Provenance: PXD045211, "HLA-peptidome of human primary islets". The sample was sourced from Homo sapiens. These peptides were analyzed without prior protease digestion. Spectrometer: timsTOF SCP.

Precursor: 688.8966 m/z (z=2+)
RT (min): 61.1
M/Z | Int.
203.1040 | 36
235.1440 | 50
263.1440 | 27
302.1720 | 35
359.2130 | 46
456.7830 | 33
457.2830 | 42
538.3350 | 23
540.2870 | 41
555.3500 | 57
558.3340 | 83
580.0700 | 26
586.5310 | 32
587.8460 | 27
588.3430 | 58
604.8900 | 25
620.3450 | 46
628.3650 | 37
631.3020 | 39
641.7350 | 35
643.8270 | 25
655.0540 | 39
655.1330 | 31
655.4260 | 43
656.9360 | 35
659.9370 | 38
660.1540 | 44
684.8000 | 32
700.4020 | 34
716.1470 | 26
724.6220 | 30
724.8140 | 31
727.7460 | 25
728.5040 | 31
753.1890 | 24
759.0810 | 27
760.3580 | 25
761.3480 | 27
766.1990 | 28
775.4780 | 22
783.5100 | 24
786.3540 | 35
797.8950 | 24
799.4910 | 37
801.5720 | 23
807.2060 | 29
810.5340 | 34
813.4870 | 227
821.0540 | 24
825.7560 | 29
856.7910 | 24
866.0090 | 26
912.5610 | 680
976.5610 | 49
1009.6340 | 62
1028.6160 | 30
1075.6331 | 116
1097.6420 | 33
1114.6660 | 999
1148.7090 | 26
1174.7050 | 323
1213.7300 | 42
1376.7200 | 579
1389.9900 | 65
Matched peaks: y2 (203.1040) | y3 (302.1720) | y10 (1114.6660) | y11 (1213.7300) | b2 (263.1440) | b5 (620.3450) | b8 (976.5610) | b9 (1075.6331) | b10 (1174.7050) | b10++ (587.8460) | y10-NH3 (1097.6420) | a2 (235.1440) | int VPLF (457.2830)
Candidate peptides:
1) YVPLFKDIVVPS	99%
Elemental formula: C68H105N13O17
Error: +2.5 ppm
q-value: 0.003
Source protein: Exocyst complex component 3 (EXOC3, O60645)
Position in protein: 726-737
Taxon: Homo sapiens
Measured neutral mass: 1375.779 Da